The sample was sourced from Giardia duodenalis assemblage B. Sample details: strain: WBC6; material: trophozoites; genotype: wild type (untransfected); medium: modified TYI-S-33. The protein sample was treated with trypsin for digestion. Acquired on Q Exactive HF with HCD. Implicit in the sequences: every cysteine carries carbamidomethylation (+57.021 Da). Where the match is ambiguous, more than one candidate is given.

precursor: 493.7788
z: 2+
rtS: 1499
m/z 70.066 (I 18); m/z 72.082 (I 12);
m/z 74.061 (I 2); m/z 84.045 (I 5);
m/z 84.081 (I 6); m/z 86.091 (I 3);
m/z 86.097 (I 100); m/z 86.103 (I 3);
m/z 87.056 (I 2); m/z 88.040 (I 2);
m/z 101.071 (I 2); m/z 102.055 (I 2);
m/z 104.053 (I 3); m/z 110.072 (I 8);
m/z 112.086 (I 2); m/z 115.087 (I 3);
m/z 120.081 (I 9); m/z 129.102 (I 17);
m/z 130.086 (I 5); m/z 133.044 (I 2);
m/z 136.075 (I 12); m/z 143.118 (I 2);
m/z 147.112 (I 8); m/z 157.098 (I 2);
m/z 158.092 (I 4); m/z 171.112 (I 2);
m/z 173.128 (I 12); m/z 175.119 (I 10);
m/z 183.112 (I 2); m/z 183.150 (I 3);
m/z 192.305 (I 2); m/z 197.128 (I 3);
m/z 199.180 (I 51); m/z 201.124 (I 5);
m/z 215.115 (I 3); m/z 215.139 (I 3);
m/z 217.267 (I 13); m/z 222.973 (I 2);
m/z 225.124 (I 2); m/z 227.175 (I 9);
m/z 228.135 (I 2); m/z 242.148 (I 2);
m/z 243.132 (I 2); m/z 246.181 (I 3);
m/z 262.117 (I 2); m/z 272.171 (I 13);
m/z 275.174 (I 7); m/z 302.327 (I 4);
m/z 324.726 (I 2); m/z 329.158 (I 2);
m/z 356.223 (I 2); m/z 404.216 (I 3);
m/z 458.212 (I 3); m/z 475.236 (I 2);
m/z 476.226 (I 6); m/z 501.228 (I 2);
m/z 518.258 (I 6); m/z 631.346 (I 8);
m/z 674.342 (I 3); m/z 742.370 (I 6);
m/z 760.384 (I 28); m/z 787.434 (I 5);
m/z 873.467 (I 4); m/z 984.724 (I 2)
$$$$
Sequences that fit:
  LIELNEGAK [99%]
Chemical formula: C43H75N11O15; Calculated monoisotopic mass: 985.5444 Da; Cleavages seen: 7 of 8; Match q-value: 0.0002; From protein: Pyridoxamine 5'-phosphate oxidase N-terminal domain-containing protein (QR46_4679, A0A132NMU0); Protein positions: 6-14; Order not fixed by the main ion series: G7-A8
Assigned peaks: y(1) at 147.112; y(3) at 275.174; y(4) at 404.216; y(5) at 518.258; y(6) at 631.346; y(7) at 760.384; y(8) at 873.467; b(2) at 227.175; b(3) at 356.223; y(1)-H2O at 129.102; y(1)-NH3 at 130.086; y(2)-NH3 at 201.124; y(5)-NH3 at 501.228; y(7)-H2O at 742.370; a(2) at 199.180; LN internal at 228.135; immonium E-H2O at 84.045; immonium K-NH3 at 84.081; immonium L/I at 86.097; immonium N at 87.056; immonium E at 102.055